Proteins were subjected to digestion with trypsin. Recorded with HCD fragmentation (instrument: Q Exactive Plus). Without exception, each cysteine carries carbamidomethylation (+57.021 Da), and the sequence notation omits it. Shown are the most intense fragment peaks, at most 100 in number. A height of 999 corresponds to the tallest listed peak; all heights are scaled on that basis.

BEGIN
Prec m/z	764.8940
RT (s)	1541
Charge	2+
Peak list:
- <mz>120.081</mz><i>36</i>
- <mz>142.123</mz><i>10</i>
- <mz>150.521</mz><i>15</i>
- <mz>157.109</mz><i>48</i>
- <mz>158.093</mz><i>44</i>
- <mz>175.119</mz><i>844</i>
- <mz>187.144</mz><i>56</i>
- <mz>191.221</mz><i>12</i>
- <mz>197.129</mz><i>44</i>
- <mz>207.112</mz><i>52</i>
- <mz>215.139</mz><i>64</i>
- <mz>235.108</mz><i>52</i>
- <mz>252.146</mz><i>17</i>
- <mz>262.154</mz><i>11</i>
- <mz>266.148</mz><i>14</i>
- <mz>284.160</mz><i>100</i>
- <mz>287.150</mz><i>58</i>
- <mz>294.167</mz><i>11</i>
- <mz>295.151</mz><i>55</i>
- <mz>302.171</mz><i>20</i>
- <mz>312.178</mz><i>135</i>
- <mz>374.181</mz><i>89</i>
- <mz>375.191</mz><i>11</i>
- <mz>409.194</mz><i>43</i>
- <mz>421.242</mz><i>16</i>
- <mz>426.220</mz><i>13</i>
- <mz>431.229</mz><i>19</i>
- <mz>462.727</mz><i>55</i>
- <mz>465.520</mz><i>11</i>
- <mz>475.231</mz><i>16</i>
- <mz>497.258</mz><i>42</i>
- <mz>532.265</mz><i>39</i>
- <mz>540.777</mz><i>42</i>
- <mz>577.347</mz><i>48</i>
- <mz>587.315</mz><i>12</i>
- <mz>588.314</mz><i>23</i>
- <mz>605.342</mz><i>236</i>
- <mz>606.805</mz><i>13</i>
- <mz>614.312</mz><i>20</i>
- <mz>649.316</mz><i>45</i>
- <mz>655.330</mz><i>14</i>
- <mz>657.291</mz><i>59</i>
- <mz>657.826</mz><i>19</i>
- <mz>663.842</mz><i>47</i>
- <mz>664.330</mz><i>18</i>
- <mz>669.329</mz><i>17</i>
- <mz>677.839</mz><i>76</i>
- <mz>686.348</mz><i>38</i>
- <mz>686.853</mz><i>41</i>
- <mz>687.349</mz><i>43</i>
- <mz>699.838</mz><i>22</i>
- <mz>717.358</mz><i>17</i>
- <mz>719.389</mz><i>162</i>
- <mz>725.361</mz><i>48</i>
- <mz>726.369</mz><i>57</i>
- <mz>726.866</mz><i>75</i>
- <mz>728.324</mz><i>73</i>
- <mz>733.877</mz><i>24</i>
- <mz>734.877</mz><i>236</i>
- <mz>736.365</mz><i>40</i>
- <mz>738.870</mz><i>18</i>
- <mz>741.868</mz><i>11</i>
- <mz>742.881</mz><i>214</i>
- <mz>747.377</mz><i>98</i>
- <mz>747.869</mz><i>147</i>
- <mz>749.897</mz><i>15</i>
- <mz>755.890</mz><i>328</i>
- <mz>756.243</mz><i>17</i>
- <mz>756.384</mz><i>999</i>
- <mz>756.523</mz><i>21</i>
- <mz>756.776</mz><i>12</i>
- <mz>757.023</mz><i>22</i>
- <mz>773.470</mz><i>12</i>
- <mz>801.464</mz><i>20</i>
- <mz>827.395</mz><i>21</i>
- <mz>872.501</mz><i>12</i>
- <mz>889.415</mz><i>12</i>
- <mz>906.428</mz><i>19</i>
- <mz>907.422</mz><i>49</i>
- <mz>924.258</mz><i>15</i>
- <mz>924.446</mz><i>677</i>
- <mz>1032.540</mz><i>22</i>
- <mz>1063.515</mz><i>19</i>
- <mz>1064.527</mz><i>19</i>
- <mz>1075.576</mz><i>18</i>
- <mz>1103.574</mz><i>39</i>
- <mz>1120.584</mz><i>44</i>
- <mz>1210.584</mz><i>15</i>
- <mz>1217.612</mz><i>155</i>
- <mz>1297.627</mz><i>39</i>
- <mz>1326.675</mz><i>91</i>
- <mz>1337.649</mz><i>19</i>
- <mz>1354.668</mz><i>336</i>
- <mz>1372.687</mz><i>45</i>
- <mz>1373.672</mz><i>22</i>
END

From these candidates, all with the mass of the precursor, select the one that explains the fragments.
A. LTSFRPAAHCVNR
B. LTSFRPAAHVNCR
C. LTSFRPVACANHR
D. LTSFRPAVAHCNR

Best fit: C
Matched b and y ions: 12 for A, 12 for B, 22 for C and 14 for D.

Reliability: confident, 99%
Peak annotations: 175.119 y1, 312.178 y2, 426.220 y3, 497.258 y4, 657.291 y5, 728.324 y6, 827.395 y7, 924.446 y8, 462.727 y8 2+, 540.777 y9 2+, 614.312 y10 2+, 657.826 y11 2+, 215.139 b2, 302.171 b3, 605.342 b5, 801.464 b7, 872.501 b8, 1032.540 b9, 1103.574 b10, 1217.612 b11, 1354.668 b12, 677.839 b12 2+, 157.109 y1-H2O, 158.093 y1-NH3, 294.167 y2-H2O, 295.151 y2-NH3, 409.194 y3-NH3, 907.422 y8-NH3, 1063.515 y9-NH3, 532.265 y9-NH3 2+, 1210.584 y10-NH3, 1297.627 y11-NH3, 649.316 y11-NH3 2+, 699.838 y12-NH3 2+, 197.129 b2-H2O, 284.160 b3-H2O, 431.229 b4-H2O, 588.314 b5-NH3, 1337.649 b12-NH3, 669.329 b12-NH3 2+, 187.144 a2, 577.347 a5, 773.470 a7, 1075.576 a10, 1326.675 a12, 755.890 precursor-H2O 2+, 756.384 precursor-NH3 2+, 207.112 int. SF-CO, 235.108 int. SF, 120.081 immonium F, 1064.527 y9-NH3 iso1